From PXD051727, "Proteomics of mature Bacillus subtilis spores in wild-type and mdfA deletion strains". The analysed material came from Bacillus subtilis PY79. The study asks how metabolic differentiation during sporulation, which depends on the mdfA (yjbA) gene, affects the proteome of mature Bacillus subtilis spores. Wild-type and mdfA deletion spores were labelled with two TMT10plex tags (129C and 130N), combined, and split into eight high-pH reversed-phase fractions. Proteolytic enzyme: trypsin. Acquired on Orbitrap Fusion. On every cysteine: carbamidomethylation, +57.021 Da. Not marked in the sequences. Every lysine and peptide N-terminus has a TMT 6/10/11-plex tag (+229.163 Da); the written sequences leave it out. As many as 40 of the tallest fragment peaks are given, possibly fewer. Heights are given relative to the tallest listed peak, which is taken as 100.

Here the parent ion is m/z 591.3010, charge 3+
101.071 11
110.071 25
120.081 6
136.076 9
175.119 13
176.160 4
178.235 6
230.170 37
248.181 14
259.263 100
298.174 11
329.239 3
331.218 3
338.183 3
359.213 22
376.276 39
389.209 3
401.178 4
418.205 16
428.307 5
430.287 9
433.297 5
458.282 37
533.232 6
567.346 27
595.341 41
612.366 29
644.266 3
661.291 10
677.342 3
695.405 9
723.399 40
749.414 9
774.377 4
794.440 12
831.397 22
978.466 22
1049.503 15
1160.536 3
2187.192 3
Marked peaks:
| m/z | ion |
|---|---|
| 175.119 | y1 +R |
| 418.205 | y3 +NE |
| 533.232 | y4 +D |
| 661.291 | y5 +Q |
| 774.377 | y6 +L |
| 831.397 | y7 +G |
| 978.466 | y8 +F |
| 1049.503 | y9 +A |
| 359.213 | b1 +E |
| 458.282 | b2 +V |
| 595.341 | b3 +H |
| 298.174 | b3^2+ |
| 723.399 | b4 +Q |
| 794.440 | b5 +A |
| 401.178 | y3-17 |
| 644.266 | y5-17 |
| 1160.536 | y10-17 |
| 389.209 | b5-17^2+ |
| 331.218 | a1 |
| 430.287 | a2 |
| 567.346 | a3 |
| 695.405 | a4 |
| 101.071 | Q immonium |
| 110.071 | H immonium |
| 120.081 | F immonium |
| 230.170 | intact tag |
Peptide candidates: {"EVHQAFGLQDNER": "99%"}
Theoretical neutral mass: 1770.8852 Da; Share of listed intensity explained: 64%; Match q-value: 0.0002; Source protein: Putative NAD(P)H nitroreductase YfhC (yfhC, O31571); Species: Bacillus subtilis; Precursor neutral mass: 1770.881 Da; Residues the ladder does not order: N11-E12